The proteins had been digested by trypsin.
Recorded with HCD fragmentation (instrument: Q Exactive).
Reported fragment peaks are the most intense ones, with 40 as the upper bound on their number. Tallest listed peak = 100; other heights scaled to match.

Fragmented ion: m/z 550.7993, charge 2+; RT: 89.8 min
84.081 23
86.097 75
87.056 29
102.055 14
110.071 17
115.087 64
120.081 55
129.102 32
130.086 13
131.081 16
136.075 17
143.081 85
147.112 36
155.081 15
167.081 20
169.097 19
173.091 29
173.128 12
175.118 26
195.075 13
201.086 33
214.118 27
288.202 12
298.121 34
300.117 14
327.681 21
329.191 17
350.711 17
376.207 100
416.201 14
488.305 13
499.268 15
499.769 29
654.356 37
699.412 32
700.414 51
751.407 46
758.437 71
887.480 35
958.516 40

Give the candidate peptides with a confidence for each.
AAAEGNVELVK 99%

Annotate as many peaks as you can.
143.081 b2
86.097 immonium L/I
758.437 y7
115.087 a2
958.516 y9
147.112 y1
887.480 y8
129.102 y1-H2O
87.056 immonium N
214.118 b3
84.081 immonium K-NH3
102.055 immonium E
488.305 y4
130.086 y1-NH3

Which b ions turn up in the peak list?
b2 and b3.

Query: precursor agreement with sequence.
The error is -3.0 ppm, given a calculated m/z of 550.8009.